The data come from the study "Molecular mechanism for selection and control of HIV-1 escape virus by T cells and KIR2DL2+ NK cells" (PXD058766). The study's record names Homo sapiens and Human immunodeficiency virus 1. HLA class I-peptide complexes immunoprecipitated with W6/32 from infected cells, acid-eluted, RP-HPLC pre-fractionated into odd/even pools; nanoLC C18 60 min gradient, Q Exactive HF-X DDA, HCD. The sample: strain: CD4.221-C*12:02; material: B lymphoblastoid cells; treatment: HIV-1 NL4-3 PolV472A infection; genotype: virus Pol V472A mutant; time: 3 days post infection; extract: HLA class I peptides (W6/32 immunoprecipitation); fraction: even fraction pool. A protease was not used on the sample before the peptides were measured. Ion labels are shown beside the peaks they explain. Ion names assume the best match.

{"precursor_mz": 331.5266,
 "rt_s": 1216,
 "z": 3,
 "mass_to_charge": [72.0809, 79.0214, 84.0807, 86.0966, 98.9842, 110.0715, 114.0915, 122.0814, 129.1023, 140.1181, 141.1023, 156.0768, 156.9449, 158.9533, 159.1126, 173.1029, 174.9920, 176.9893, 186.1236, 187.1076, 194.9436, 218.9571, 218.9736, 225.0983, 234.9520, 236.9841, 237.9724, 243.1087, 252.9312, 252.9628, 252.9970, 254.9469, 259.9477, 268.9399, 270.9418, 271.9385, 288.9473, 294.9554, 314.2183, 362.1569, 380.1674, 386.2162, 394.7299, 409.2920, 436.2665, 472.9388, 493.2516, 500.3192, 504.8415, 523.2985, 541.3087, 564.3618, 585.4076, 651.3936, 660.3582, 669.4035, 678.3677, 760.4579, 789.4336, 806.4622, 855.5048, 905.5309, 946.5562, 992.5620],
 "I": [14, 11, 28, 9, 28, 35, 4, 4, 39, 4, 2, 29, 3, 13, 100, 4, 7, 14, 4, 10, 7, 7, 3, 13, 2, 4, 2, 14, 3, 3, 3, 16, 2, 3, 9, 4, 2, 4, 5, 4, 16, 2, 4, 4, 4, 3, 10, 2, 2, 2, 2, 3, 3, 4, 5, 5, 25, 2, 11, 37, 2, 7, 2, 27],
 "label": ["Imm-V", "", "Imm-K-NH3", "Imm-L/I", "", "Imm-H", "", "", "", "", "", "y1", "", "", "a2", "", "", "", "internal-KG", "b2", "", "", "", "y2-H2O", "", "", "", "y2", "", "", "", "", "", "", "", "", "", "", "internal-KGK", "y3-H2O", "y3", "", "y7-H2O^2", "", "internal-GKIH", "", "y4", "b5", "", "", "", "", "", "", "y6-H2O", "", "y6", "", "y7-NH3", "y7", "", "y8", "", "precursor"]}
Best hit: SVKGKIHSH (prob. 99%)
PTMs: none; Molecular formula: C43H73N15O12; Explained intensity: 63%; Protein match: Fibronectin type-III domain-containing protein 3A (FNDC3A, Q9Y2H6); Order taken from the database: G4-K5